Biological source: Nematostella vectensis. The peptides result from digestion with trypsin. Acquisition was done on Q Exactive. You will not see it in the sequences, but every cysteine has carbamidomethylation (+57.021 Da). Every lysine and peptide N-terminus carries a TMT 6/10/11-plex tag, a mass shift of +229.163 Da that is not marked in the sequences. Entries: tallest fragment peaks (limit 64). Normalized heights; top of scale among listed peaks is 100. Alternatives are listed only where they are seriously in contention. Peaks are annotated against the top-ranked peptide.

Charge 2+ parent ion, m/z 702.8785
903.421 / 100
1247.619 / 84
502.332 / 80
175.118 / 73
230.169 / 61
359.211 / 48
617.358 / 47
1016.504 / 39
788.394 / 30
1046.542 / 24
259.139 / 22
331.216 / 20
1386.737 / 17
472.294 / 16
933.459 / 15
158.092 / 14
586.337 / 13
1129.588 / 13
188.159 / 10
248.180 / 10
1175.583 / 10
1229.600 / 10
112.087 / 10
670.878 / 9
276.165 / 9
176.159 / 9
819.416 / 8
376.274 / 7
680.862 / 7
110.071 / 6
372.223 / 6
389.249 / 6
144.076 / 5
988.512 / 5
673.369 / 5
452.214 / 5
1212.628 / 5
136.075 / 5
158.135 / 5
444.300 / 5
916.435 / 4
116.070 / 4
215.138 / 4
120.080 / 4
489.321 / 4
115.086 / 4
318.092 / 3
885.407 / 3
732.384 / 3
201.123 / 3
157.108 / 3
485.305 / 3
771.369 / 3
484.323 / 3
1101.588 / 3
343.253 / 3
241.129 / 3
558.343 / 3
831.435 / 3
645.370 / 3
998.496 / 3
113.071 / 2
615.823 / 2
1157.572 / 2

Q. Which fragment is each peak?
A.
175.118 y1 +R
276.165 y2 +T
389.249 y3 +L
502.332 y4 +L
617.358 y5 +D
732.384 y6 +D
819.416 y7 +S
933.459 y8 +N
1046.542 y9 +L
359.211 b1 +E
472.294 b2 +L
586.337 b3 +N
673.369 b4 +S
788.394 b5 +D
903.421 b6 +D
1016.504 b7 +L
1129.588 b8 +L
157.108 y1-H2O
158.092 y1-NH3
259.139 y2-NH3
372.223 y3-NH3
484.323 y4-H2O
485.305 y4-NH3
916.435 y8-NH3
771.369 b5-NH3
885.407 b6-H2O
998.496 b7-H2O
1212.628 b9-H2O
331.216 a1
444.300 a2
558.343 a3
645.370 a4
988.512 a7
1101.588 a8
215.138 internal LT
318.092 internal SDD
112.087 imm. R-NH3
230.169 tag ion

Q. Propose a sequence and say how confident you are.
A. ELNSDDLLTR
ID confidence: firm
Lower-ranked matches: -

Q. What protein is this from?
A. Radial spoke head 14 homolog (NEMVEDRAFT_v1g161307, A7RPM5), residues 34 to 43.